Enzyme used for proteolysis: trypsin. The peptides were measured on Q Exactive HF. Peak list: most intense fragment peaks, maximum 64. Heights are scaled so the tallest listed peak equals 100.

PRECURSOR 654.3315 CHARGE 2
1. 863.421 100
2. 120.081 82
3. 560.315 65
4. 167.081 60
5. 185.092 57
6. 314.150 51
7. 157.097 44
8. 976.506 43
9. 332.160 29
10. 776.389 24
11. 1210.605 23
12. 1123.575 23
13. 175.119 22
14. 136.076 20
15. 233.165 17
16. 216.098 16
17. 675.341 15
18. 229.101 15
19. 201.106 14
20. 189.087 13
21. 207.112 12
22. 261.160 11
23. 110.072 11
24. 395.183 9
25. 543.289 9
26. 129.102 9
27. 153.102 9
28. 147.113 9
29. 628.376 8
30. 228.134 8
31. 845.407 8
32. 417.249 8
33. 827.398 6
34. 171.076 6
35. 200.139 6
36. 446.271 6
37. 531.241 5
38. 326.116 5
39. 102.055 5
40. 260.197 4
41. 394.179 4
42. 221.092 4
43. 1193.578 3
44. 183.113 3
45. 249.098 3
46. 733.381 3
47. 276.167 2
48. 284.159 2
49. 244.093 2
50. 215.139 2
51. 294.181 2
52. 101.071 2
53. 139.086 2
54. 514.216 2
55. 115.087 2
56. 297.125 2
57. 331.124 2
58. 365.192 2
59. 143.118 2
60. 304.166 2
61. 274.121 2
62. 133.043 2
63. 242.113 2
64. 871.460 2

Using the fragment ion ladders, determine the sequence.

The precursor has m/z 654.3315 and charge 2+, which gives a neutral mass of 1306.648 Da.

y ladder as read from the C-terminus, with water plus a proton (19.018) as the base:
y1 175.119: +156.101 = R
y2 276.167: +101.048 = T
y4 446.271: +170.104 = a gap that could be A + V, or G + L/I
y5 560.315: +114.044 = N
y6 675.341: +115.026 = D
y7 776.389: +101.048 = T
y8 863.421: +87.032 = S
y9 976.506: +113.085 = L/I
y10 1123.575: +147.069 = F
y11 1210.605: +87.030 = S
From the last y ion to the intact peptide (MH+): 97.05 = P

Start at 1.007 (a proton) and follow the b series from the N-terminus:
b2 185.092: +184.085 = a gap that could be P + S
b3 332.160: +147.068 = F

Reading, N- to C-terminus: PSFLSTDN[170.104 Da]TR (unresolved stretches are given as masses). L = Leu or Ile.

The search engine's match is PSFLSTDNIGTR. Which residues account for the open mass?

170.104: IG, 170.106 by calculation
The peptide's calculated mass is 1306.652 Da.

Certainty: 99%
Marked peaks:
120.08,imm. F
157.10,a2
167.08,b2-H2O
171.08,int. ST-H2O
175.12,y1
185.09,b2
189.09,int. ST
200.14,int. NI-CO
228.13,int. NI
233.17,int. FL-CO
261.16,int. FL
276.17,y2
304.17,a3
314.15,b3-H2O
331.12,int. TDN
332.16,b3
446.27,y4
543.29,y5-NH3
560.32,y5
675.34,y6
776.39,y7
845.41,y8-H2O
863.42,y8
976.51,y9
1123.58,y10
1193.58,y11-NH3
1210.61,y11